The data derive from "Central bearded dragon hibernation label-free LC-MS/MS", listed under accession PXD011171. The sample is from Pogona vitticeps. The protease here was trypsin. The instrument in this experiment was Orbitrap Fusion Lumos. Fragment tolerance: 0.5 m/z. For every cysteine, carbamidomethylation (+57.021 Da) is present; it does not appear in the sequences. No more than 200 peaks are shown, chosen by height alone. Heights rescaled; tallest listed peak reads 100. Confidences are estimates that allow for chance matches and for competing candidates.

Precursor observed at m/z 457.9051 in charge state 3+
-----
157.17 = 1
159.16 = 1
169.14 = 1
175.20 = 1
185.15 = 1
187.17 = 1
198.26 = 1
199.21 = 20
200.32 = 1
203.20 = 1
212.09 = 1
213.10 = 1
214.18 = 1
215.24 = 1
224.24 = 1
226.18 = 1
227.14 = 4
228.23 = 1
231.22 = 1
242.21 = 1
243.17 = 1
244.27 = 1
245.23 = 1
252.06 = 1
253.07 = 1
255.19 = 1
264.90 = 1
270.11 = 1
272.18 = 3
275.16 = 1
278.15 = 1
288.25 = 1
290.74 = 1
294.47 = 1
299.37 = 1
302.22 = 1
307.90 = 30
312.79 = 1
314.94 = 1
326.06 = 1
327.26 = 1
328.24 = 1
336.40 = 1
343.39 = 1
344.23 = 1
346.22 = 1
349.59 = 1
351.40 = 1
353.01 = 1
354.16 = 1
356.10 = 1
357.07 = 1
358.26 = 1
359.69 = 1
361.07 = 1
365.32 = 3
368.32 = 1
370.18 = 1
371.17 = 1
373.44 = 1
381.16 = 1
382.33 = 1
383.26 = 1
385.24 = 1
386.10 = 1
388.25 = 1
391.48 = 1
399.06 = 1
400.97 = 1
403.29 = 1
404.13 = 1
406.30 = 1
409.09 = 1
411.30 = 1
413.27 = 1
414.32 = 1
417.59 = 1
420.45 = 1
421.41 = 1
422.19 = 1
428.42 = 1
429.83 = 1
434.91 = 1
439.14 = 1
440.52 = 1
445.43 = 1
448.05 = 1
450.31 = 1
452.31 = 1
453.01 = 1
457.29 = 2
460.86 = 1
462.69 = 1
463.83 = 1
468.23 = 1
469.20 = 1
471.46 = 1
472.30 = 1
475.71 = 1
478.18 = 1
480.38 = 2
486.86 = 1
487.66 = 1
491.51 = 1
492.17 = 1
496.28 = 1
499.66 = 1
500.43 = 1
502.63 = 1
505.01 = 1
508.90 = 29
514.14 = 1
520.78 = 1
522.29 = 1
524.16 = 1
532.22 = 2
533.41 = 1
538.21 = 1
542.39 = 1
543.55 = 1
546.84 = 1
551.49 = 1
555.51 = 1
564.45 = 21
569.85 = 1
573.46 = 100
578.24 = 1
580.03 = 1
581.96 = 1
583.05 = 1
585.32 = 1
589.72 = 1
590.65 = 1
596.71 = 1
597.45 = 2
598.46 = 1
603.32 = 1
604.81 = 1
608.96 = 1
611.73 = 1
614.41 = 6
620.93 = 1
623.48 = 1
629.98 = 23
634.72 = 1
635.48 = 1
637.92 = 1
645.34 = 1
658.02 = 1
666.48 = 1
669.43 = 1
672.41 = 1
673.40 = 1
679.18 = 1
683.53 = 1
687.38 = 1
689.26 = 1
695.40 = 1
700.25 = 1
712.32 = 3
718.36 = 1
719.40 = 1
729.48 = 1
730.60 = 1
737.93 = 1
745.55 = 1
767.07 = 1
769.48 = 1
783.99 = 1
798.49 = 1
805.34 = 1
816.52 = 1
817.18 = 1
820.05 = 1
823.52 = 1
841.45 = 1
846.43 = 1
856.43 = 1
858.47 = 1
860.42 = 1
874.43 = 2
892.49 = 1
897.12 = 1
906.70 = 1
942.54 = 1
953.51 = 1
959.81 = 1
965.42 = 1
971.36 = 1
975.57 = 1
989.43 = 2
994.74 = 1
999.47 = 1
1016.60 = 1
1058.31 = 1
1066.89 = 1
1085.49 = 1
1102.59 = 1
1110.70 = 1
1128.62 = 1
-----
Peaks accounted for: a2 (199.21); b2 (227.14); y2 (272.18); y4²⁺ (307.90); y5²⁺ (365.32); y7²⁺ (480.38); y8²⁺ (508.90); y9-H2O²⁺ (564.45); y9²⁺ (573.46); y4-NH3 (597.45); y4-NH3+i (598.46); y4 (614.41); y10²⁺ (629.98); y5-NH3 (712.32)
Candidate peptides:
1. LIEGTEDWRPR	99%
Modified residues: none | Molecular formula: C60H94N18O19 | Calculated monoisotopic mass: 1370.6943 Da | Explained intensity: 78% | Cleavages seen: 7 of 10 | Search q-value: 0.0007 | Protein match: PDZ and LIM domain protein 7 (PDLIM7, A0ABM5FKV2) | Species: Pogona vitticeps